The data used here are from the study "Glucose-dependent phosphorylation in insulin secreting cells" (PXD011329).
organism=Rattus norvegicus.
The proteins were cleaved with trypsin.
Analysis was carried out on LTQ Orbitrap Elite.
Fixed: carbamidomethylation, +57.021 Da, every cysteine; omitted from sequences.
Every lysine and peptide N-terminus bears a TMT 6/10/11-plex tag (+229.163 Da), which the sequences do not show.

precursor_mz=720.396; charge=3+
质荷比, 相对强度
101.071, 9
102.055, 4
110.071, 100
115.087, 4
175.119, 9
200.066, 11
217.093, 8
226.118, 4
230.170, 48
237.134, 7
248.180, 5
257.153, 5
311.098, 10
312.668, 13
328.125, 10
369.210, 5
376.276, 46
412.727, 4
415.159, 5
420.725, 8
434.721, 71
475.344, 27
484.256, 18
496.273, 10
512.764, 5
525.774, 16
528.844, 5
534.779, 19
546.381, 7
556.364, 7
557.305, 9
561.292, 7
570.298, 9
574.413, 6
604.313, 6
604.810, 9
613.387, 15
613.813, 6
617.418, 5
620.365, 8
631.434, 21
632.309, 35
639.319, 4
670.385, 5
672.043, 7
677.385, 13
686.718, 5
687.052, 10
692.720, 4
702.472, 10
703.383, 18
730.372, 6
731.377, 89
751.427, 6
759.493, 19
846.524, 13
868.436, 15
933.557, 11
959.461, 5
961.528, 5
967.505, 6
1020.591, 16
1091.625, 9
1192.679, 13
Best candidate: DGTEVHVTASSSGAGVVK (secure)
Modified residues: only the fixed ones | Molecular formula: C86[13C]8H157N23[15N]2O32 | Calculated mass: 2158.1636 Da | Explained intensity: 73% | Backbone bonds with an ion: 14 of 17 | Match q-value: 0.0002 | Precursor neutral mass: 2158.166 Da | Residues whose order the peaks leave open: D1-E4
Peak annotations:
- 376.276: y1
- 475.344: y2
- 574.413: y3
- 631.434: y4
- 702.472: y5
- 759.493: y6
- 846.524: y7
- 933.557: y8
- 1020.591: y9
- 1091.625: y10
- 1192.679: y11
- 632.309: b4
- 731.377: b5
- 868.436: b6
- 434.721: b6²⁺
- 967.505: b7
- 484.256: b7²⁺
- 534.779: b8²⁺
- 570.298: b9²⁺
- 613.813: b10²⁺
- 525.774: b8-H2O²⁺
- 561.292: b9-H2O²⁺
- 604.810: b10-H2O²⁺
- 604.313: a4
- 703.383: a5
- 237.134: VH internal
- 102.055: immonium E
- 110.071: immonium H
- 230.170: intact tag